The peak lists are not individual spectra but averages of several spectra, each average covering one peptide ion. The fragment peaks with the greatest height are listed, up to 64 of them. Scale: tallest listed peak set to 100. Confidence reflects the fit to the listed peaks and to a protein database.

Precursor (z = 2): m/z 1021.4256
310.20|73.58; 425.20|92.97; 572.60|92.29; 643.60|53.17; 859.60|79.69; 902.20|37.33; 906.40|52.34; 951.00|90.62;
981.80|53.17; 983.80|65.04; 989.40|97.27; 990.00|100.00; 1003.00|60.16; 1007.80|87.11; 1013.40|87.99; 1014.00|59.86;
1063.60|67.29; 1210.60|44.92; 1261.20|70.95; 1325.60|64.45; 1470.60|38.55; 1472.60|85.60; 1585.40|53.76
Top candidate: LDDILM[+15.9949]DM[+15.9949]GM[+15.9949]TDAFDYK (prob. 99%)
Modifications: oxidation on M6, oxidation on M8 and oxidation on M10
Molecular formula: C86H132N18O33S3
Backbone bonds with an ion: 10 of 16
Residues the ladder does not order: L1-I4, G9-M10, T11-D12, Y16-K17
Identified fragments:
| m/z | ion |
|---|---|
| 310.20 | y2 |
| 425.20 | y3 |
| 572.60 | y4 |
| 643.60 | y5 |
| 859.60 | y7 |
| 1013.40 | precursor-NH3++ |
| 1063.60 | y9 |
| 1210.60 | y10 |
| 1325.60 | y11 |
| 1470.60 | b13 |
| 1472.60 | y12 |
| 1585.40 | y13 |

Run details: The sample was taken from Danio rerio. Fragmentation technique: CID. Fragments were measured at unit resolution, so match them within 0.5 m/z.